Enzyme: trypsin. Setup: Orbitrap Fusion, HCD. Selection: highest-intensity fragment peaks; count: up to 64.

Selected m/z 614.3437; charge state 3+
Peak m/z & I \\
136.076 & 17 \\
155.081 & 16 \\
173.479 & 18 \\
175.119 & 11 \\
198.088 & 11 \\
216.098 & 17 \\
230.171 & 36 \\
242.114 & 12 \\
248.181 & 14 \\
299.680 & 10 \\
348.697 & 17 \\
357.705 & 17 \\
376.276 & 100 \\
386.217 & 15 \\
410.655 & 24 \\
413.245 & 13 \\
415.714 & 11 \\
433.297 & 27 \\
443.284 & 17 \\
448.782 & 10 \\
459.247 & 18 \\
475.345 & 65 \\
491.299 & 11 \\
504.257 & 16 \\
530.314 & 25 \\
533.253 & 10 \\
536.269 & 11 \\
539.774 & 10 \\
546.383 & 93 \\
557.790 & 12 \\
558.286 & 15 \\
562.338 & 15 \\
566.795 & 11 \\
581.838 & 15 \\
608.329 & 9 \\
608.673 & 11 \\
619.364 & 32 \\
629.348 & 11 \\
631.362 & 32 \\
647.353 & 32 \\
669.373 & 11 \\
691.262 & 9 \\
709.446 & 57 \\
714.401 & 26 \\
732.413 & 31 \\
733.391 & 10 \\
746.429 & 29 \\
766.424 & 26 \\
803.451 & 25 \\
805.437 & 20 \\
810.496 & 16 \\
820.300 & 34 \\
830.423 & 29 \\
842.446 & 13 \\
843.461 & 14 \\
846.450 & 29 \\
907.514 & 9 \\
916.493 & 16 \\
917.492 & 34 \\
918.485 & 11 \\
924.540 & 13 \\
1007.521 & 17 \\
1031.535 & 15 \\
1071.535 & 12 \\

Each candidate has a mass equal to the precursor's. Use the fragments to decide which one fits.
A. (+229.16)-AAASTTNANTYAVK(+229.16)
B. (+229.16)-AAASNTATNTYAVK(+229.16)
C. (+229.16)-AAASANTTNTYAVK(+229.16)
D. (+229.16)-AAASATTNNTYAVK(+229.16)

Candidate A: (+229.16)-AAASTTNANTYAVK(+229.16).

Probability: 0.99
Assignments:
| m/z | ion |
|---|---|
| 136.076 | Imm-Y |
| 198.088 | TN-H2O internal |
| 216.098 | TN internal |
| 230.171 | intact tag |
| 376.276 | y1 |
| 443.284 | b3 |
| 475.345 | y2 |
| 530.314 | b4 |
| 546.383 | y3 |
| 608.673 | prec-NH3^3 |
| 631.362 | b5 |
| 647.353 | y10-H2O^2 |
| 709.446 | y4 |
| 714.401 | b6-H2O |
| 732.413 | b6 |
| 810.496 | y5 |
| 846.450 | b7 |
| 907.514 | y6-NH3 |
| 917.492 | b8 |
| 924.540 | y6 |
| 1031.535 | b9 |